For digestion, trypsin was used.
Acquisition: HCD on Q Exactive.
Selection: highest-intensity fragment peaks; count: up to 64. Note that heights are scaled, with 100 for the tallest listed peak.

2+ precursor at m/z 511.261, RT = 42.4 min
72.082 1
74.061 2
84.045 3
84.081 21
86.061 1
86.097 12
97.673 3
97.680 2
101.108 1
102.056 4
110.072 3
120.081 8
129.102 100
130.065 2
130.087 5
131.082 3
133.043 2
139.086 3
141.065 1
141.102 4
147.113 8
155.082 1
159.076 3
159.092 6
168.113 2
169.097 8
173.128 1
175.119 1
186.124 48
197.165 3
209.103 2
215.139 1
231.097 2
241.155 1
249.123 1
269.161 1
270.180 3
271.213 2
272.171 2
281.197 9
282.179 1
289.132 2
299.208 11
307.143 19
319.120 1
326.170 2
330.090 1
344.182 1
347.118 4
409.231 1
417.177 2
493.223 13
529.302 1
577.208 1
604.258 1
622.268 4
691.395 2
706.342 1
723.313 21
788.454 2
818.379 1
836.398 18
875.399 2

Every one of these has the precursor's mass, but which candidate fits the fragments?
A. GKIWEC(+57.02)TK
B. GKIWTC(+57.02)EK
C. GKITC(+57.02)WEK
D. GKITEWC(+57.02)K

(D)
Number of matched b and y ions: 6 for A, 6 for B, 7 for C and 9 for D.

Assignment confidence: 0.99
Labelled peaks:
- 74.061: imm T
- 84.045: imm E-H2O
- 84.081: imm K-NH3
- 86.097: imm L/I
- 101.108: imm K
- 102.056: imm E
- 129.102: y1-H2O
- 130.087: y1-NH3
- 133.043: imm C(cam)
- 147.113: y1
- 159.092: imm W
- 168.113: b2-H2O
- 169.097: b2-NH3
- 186.124: b2
- 215.139: int. IT
- 231.097: int. TE
- 271.213: a3
- 281.197: b3-H2O
- 282.179: b3-NH3
- 289.132: y2-H2O
- 299.208: b3
- 307.143: y2
- 319.120: int. WC(+57.02)-CO
- 326.170: int. ITE-H2O
- 344.182: int. ITE
- 347.118: int. WC(+57.02)
- 417.177: int. TEW
- 493.223: y3
- 529.302: b5
- 577.208: int. TEWC(+57.02)
- 604.258: y4-H2O
- 622.268: y4
- 723.313: y5
- 818.379: y6-H2O
- 836.398: y6